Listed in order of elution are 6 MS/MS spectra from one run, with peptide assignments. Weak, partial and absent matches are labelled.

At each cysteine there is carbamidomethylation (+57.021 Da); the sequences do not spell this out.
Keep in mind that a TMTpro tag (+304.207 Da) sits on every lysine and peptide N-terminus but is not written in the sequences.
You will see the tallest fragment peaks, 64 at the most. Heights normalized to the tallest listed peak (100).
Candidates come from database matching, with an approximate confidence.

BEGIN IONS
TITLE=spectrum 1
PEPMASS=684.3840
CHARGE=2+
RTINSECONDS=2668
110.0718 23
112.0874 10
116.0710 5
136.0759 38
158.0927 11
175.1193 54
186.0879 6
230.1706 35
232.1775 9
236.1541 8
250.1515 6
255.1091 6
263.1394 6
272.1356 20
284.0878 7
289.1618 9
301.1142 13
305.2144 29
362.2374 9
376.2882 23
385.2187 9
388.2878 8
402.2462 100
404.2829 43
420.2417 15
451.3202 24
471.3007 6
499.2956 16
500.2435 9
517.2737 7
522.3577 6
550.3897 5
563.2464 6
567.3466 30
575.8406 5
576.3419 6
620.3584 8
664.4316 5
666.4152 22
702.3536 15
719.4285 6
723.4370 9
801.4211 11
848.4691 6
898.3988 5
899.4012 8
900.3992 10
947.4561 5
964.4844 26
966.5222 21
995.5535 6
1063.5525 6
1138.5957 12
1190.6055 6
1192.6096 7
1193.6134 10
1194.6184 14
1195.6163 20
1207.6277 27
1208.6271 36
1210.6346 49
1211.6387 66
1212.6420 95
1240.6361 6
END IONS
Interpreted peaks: y_1 +R = 175.1193; y_2 +N = 289.1618; y_3 +L = 402.2462; y_4 +D = 517.2737; y_6 +GQ = 702.3536; y_7 +V = 801.4211; y_8 +Y = 964.4844; b_1 +V = 404.2829; b_2 +Y = 567.3466; b_3 +V = 666.4152; b_4 +G = 723.4370; b_6 +QD = 966.5222; y_1-17 = 158.0927; y_2-17 = 272.1356; y_3-17 = 385.2187; y_4-17 = 500.2435; y_8-17 = 947.4561; a_1 = 376.2882; internal GQ = 186.0879; internal YV = 263.1394; internal GQD = 301.1142; immonium R-17 = 112.0874; immonium Y = 136.0759; whole tag = 305.2144
Plausible peptides: {"VYVGQDLNR": 0.80, "VYVGQDINR": 0.20}

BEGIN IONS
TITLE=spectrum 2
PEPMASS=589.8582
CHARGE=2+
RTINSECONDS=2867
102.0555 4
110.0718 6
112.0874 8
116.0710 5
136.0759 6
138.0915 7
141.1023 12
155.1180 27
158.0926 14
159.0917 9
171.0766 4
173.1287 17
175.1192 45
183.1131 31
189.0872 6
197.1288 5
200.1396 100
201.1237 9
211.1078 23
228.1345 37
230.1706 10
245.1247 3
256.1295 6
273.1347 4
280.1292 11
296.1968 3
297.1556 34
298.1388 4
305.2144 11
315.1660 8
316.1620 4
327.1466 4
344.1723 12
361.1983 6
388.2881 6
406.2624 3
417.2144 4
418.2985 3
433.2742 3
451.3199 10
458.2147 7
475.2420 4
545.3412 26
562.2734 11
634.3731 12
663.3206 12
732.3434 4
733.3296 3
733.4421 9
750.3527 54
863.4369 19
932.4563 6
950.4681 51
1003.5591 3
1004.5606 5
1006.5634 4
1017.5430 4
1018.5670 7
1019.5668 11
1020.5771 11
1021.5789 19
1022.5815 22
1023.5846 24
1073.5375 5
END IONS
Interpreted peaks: y_1 +R = 175.1192; y_5 = 545.3412; b_1 +T = 406.2624; b_3 +ID = 634.3731; b_4 +V = 733.4421; y_1-17 = 158.0926; y_2-17 = 245.1247; y_3-17 = 316.1620; immonium R-17 = 112.0874; whole tag = 305.2144
Plausible peptides: {"TIDVIASR": 0.90}
Mass error: +2.3 ppm
Bonds covered: 4 of 7
Order not fixed by the main ion series: I2-D3, I5-S7

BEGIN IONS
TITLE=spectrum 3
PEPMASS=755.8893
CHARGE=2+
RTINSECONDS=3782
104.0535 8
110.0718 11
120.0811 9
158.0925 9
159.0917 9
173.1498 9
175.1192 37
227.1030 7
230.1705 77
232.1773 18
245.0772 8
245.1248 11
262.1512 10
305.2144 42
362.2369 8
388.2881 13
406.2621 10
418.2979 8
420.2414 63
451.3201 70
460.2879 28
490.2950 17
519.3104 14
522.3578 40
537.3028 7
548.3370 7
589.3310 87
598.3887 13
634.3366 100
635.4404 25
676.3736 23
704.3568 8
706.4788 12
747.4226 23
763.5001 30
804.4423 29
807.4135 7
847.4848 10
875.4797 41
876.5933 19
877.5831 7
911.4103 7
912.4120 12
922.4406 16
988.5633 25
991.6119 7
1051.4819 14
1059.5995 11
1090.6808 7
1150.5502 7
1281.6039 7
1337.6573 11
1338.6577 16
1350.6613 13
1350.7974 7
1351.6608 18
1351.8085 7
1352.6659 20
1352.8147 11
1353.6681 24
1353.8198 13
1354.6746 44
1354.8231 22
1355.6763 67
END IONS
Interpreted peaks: y_1 +R = 175.1192; y_2 +S = 262.1512; y_4 +VV = 460.2879; y_5 +E = 589.3310; y_6 +D = 704.3568; b_1 +G = 362.2369; b_3 +GA = 490.2950; b_4 +W = 676.3736; b_5 +M = 807.4135; b_6 +D = 922.4406; b_7 +E = 1051.4819; b_8 +V = 1150.5502; y_1-17 = 158.0925; y_2-17 = 245.1248; immonium M = 104.0535; immonium W = 159.0917; whole tag = 305.2144
Plausible peptides: {"GGAWMDEVVSR": 0.99}
Mass error: +4.6 ppm
Bonds covered: 9 of 10
Order not fixed by the main ion series: G2-A3
Looks chimeric with: DVDIGALAK, 2+, precursor 755.46. Ions: y_1 = 451.3201; b_2 = 519.3104; y_2 = 522.3578; b_3 = 634.3366; y_3 = 635.4404; y_4 = 706.4788; b_4 = 747.4226; y_5 = 763.5001; b_5 = 804.4423; b_6 = 875.4797; b_7 = 988.5633; y_7 = 991.6119; b_8 = 1059.5995; y_8 = 1090.6808

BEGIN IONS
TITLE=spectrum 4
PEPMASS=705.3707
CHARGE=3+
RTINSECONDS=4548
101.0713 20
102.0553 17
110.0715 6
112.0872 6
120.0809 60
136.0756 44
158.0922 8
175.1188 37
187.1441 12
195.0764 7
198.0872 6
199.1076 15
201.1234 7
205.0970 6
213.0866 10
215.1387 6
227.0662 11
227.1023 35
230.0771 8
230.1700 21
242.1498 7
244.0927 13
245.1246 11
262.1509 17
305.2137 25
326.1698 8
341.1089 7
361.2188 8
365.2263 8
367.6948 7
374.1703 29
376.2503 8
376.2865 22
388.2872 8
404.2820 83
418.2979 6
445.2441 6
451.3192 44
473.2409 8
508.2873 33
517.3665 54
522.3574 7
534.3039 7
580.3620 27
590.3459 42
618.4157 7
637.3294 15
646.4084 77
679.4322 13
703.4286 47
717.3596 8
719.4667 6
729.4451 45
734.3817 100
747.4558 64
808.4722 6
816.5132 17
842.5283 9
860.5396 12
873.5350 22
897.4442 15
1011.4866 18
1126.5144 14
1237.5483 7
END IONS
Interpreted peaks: y_1 +R = 175.1188; y_2 +S = 262.1509; y_3 +V = 361.2188; y_4 +F = 508.2873; y_5 +E = 637.3294; y_6 +P = 734.3817; y_6^2+ = 367.6948; y_7 +Y = 897.4442; y_8 +N = 1011.4866; y_9 +D = 1126.5144; b_1 +V = 404.2820; b_2 +I = 517.3665; b_3 +E = 646.4084; b_4 +T = 747.4558; b_5 +L = 860.5396; y_1-17 = 158.0922; y_2-17 = 245.1246; y_6-17 = 717.3596; y_10-17 = 1237.5483; b_4-18 = 729.4451; b_5-18 = 842.5283; a_1 = 376.2865; a_3 = 618.4157; internal TL-28 = 187.1441; internal PE-28 = 199.1076; internal TL = 215.1387; internal PE = 227.1023; internal DN = 230.0771; internal LQ = 242.1498; internal QD = 244.0927; internal PEF = 374.1703; internal PEFV = 473.2409; immonium Q = 101.0713; immonium E = 102.0553; immonium R-17 = 112.0872; immonium F = 120.0809; immonium Y = 136.0756; whole tag = 305.2137
Plausible peptides: {"VIETLQDNYPEFVSR": 0.90}
Mass error: -5.4 ppm
Bonds covered: 14 of 14
Order not fixed by the main ion series: none

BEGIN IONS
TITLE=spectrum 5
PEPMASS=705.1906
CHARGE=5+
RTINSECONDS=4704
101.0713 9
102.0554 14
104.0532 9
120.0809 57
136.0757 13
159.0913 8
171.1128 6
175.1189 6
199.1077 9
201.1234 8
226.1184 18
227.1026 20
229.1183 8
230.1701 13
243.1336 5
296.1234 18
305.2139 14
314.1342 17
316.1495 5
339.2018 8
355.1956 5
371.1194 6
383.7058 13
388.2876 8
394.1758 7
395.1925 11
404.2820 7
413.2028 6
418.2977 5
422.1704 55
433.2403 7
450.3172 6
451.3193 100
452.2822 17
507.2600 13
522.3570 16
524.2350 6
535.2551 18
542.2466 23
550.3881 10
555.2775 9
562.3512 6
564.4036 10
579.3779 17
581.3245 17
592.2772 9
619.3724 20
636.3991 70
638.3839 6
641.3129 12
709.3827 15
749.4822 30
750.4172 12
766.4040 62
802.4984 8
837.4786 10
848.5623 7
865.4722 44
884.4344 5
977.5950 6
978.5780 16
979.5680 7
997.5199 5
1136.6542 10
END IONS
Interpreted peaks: y_1 +K = 451.3193; y_2 +Q = 579.3779; y_3 +G = 636.3991; y_4 +L = 749.4822; y_6 +EV = 977.5950; b_1 +F = 452.2822; b_2 +E = 581.3245; b_3 +Q = 709.3827; b_4 +G = 766.4040; b_5 +V = 865.4722; y_2-17 = 562.3512; y_3-17 = 619.3724; a_5 = 837.4786; internal IG = 171.1128; internal TP = 199.1077; internal SI = 201.1234; internal PQ = 226.1184; internal PE = 227.1026; internal VE = 229.1183; internal IE = 243.1336; internal PES-18 = 296.1234; internal PES = 314.1342; internal DSI = 316.1495; internal PQL = 339.2018; internal PESV = 413.2028; internal PESVE = 542.2466; internal PQLTD = 555.2775; internal PESVEV = 641.3129; immonium Q = 101.0713; immonium E = 102.0554; immonium F = 120.0809; whole tag = 305.2139
Plausible peptides: {"FEQGVIGTPQLTDSIEIPESVEVLGQK": 0.90}
Mass error: +0.1 ppm
Bonds covered: 10 of 26
Order not fixed by the main ion series: I6-V21, E22-V23

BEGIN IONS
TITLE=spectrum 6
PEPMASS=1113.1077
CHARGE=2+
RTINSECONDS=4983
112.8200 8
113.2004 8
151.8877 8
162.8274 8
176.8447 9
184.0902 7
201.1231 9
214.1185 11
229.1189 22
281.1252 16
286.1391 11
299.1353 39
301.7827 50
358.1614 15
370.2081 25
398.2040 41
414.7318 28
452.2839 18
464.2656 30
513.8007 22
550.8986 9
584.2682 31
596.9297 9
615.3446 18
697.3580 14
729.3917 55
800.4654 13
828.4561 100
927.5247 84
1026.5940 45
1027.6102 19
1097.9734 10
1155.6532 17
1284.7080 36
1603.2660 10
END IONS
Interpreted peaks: b_1 +F = 452.2839; b_2 +Y = 615.3446; b_3 +N = 729.3917; b_4 +V = 828.4561; b_5 +V = 927.5247; b_6 +V = 1026.5940; b_7 +E = 1155.6532; a_4 = 800.4654; internal PSN-18 = 281.1252; internal VAD = 286.1391; internal PSN = 299.1353; internal VEE = 358.1614; internal PSNV = 398.2040; internal PSNVAD = 584.2682
Plausible peptides: {"FYNVVVEELPSNVADLL": 0.85}
Mass error: +2.5 ppm
Bonds covered: 7 of 16
Order not fixed by the main ion series: E8-L17

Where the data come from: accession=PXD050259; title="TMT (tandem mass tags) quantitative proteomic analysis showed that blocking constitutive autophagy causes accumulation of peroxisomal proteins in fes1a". Taxonomy: Arabidopsis thaliana. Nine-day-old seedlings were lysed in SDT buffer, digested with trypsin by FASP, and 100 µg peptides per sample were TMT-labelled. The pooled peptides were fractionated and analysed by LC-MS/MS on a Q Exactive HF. Sample conditions: material: seedlings; medium: MS solid medium. Proteins were proteolysed with trypsin. Setup: Q Exactive HF, HCD.